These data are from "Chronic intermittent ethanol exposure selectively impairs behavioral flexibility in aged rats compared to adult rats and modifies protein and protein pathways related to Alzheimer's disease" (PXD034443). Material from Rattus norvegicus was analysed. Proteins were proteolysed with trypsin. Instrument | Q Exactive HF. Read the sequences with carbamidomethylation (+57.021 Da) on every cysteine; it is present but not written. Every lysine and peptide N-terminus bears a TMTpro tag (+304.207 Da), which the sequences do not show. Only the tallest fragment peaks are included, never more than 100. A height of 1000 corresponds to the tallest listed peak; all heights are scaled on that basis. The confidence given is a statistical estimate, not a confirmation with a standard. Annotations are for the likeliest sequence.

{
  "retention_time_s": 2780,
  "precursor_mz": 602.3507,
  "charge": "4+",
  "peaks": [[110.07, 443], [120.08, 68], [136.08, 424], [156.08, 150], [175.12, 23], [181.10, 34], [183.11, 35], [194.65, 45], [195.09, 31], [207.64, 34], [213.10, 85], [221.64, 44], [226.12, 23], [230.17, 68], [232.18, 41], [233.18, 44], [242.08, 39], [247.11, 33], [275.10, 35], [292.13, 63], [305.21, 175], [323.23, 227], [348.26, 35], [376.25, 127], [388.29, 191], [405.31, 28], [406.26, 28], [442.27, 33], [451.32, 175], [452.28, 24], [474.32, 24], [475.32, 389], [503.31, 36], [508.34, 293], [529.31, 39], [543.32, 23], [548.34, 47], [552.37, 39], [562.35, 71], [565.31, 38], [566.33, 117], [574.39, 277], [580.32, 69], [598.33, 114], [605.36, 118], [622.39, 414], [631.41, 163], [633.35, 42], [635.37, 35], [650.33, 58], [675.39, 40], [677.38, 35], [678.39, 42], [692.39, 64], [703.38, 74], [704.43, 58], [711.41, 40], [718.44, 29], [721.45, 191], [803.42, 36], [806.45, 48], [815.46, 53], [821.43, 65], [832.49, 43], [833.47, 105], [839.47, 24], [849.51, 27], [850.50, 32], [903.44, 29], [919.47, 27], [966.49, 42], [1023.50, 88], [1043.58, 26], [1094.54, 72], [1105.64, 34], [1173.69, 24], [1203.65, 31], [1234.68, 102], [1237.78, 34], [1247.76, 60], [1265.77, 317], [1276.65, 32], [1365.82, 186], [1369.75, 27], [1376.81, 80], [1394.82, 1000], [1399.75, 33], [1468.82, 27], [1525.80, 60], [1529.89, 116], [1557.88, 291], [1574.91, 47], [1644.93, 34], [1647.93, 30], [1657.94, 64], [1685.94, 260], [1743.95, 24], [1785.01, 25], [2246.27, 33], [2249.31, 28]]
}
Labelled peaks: 451.32 -> y1 +K, 508.34 -> y2 +G, 622.39 -> y3 +N, 721.45 -> y4 +V, 849.51 -> y5 +Q, 376.25 -> b1 +A, 475.32 -> b2 +V, 574.39 -> b3 +V, 631.41 -> b4 +G, 718.44 -> b5 +S, 833.47 -> b6 +D, 1265.77 -> b7 +K, 1394.82 -> b8 +E, 1557.88 -> b9 +Y, 1685.94 -> b10 +Q, 1785.01 -> b11 +V, 605.36 -> y3-NH3, 704.43 -> y4-NH3, 832.49 -> y5-NH3, 815.46 -> b6-H2O, 1247.76 -> b7-H2O, 1376.81 -> b8-H2O, 348.26 -> a1, 1237.78 -> a7, 1529.89 -> a9, 1657.94 -> a10, 292.13 -> internal YQ, 548.34 -> internal DK, 562.35 -> internal KE, 635.37 -> internal SDK, 677.38 -> internal DKE, 692.39 -> internal GSDK, 136.08 -> imm(Y), 305.21 -> cleaved tag
Best candidate: AVVGSDKEYQVNGK
Confidence in the match: 0.99
Modifications: only the fixed ones
Molecular formula: C88[13C]21H179N21[15N]6O32
Mass error: +0.0 ppm
Bonds covered: 13 of 13
Precursor neutral mass: 2405.374 Da
Cleavage: one end was not made by the enzyme